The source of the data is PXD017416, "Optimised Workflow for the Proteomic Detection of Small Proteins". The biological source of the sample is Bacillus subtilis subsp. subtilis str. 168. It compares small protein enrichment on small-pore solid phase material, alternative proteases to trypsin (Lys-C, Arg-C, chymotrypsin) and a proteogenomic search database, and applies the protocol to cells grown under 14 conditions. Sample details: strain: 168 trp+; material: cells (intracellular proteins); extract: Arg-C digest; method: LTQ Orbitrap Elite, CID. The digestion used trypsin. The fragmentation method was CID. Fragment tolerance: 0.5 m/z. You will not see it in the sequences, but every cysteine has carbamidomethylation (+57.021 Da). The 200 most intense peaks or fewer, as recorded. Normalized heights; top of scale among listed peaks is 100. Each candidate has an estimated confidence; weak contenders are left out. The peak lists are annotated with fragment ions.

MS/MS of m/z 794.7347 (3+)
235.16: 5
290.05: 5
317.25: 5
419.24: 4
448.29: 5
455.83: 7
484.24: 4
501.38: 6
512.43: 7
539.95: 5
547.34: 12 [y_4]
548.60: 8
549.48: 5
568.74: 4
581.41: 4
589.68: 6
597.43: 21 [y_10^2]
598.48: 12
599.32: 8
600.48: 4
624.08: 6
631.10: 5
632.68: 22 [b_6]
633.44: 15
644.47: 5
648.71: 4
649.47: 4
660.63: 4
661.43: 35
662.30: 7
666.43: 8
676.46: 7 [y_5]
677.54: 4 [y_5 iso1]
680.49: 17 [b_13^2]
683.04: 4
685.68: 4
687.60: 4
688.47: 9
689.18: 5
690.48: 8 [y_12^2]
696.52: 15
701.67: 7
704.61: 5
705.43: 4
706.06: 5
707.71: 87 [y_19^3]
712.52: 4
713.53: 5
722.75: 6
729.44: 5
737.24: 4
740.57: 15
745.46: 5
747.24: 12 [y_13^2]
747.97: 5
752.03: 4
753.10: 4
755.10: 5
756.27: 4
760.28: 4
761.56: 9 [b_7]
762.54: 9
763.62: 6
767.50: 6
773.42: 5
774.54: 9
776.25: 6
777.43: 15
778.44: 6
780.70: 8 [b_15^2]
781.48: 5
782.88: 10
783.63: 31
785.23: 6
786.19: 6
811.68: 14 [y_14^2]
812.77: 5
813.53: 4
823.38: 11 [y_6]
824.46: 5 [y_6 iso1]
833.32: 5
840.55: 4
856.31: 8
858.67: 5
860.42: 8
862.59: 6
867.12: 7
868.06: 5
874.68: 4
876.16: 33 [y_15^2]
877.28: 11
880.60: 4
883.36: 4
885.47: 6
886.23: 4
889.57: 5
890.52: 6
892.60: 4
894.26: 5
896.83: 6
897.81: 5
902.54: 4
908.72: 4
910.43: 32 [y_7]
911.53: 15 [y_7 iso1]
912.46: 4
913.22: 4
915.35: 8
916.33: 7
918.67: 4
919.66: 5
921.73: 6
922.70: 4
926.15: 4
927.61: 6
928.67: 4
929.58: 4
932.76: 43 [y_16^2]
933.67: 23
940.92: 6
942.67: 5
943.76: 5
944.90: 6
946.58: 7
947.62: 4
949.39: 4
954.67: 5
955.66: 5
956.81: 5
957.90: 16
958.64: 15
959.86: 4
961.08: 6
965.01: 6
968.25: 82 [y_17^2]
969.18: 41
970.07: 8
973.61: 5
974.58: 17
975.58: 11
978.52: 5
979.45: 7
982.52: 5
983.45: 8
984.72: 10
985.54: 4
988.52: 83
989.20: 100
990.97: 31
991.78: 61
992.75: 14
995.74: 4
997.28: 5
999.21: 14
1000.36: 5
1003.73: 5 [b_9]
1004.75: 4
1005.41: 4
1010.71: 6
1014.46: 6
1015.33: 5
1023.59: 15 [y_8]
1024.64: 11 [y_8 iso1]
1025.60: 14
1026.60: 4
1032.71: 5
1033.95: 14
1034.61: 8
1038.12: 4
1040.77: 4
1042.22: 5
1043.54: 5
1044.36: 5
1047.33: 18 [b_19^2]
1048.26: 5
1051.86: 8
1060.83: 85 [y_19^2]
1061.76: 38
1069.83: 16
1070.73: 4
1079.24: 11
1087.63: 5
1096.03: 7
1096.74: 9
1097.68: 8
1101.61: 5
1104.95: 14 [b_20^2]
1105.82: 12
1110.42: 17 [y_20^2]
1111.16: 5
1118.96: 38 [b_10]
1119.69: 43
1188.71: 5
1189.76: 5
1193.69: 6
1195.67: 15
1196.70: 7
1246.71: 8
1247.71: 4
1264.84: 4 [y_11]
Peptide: YVGKALEEIDAGLLSFEKEDR (0.99)
Modifications: none
Intensity explained: 30%
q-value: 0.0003
Source protein: DNA-directed RNA polymerase subunit omega (rpoZ, O35011)
Protein positions: 46-66
Measured neutral mass: 2381.182 Da
Order not fixed by the main ion series: G3-K4, G12-L13, K18-E19